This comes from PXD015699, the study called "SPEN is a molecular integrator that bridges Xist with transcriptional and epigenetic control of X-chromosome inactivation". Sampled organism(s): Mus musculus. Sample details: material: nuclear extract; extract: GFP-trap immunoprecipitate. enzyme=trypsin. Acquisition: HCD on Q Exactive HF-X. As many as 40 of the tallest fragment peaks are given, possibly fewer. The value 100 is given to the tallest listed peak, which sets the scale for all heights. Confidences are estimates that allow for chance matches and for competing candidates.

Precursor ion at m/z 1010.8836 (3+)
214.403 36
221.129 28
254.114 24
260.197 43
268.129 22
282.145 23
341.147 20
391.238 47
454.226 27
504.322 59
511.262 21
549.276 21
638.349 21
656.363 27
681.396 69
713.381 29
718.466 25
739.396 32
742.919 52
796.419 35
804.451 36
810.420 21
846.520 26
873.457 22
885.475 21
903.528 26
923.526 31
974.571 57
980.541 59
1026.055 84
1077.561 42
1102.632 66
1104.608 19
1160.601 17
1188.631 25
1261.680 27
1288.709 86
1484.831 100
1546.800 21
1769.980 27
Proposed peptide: ALPSSSLGPLGPPSPSTPVWQQQTILMLK
ID confidence: 0.99
Mods: none
Monoisotopic mass: 3029.6260 Da
Backbone bonds with an ion: 13 of 28
Protein match: Suppressor APC domain-containing protein 2 (Sapcd2, Q9D818)
Protein positions: 313-341
Protein's organism: Mus musculus
Peaks accounted for: y_2 (260.197) | int. PPS (282.145) | y_3 (391.238) | y_4 (504.322) | b_7-H2O (638.349) | b_7 (656.363) | b_8 (713.381) | y_12++ (742.919) | y_7 (846.520) | b_10 (923.526) | y_8 (974.571) | b_11 (980.541) | y_18++ (1026.055) | y_9 (1102.632) | b_14 (1261.680) | y_10 (1288.709) | y_12 (1484.831) | b_17 (1546.800) | y_15 (1769.980)